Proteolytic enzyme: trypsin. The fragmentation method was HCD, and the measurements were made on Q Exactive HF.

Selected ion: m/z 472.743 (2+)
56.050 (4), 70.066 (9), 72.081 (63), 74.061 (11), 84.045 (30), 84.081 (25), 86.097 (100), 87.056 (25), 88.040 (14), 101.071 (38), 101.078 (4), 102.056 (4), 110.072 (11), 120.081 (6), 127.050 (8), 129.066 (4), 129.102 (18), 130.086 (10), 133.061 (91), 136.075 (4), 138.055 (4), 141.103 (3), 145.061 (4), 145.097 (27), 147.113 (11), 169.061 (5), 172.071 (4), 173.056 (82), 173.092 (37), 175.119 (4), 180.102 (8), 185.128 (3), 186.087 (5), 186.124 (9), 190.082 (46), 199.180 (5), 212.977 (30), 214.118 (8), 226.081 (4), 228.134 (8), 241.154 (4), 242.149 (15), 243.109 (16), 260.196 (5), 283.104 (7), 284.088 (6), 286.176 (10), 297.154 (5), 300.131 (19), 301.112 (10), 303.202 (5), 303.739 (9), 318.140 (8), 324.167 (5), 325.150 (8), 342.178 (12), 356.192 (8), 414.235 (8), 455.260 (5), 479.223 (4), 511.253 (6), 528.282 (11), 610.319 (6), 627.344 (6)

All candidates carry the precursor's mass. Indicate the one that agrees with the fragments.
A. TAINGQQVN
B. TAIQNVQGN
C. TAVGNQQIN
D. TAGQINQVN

B fits best.

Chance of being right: 99%
Fragment annotation: [(72.081, "immonium V"), (74.061, "a1"), (84.045, "immonium Q-NH3"), (86.097, "immonium L/I"), (87.056, "immonium N"), (101.071, "immonium Q"), (133.061, "y1"), (145.097, "a2"), (172.071, "y2-H2O"), (173.056, "y2-NH3"), (173.092, "b2"), (185.128, "internal AI"), (186.087, "internal QG"), (186.124, "internal NV-CO"), (190.082, "y2"), (214.118, "internal NV"), (228.134, "internal VQ"), (242.149, "internal IQ"), (243.109, "internal QN"), (286.176, "b3"), (300.131, "y3-H2O"), (301.112, "y3-NH3"), (318.140, "y3"), (342.178, "internal QNV"), (356.192, "internal IQN"), (414.235, "b4"), (455.260, "internal IQNV"), (511.253, "b5-NH3"), (528.282, "b5"), (610.319, "b6-NH3"), (627.344, "b6")]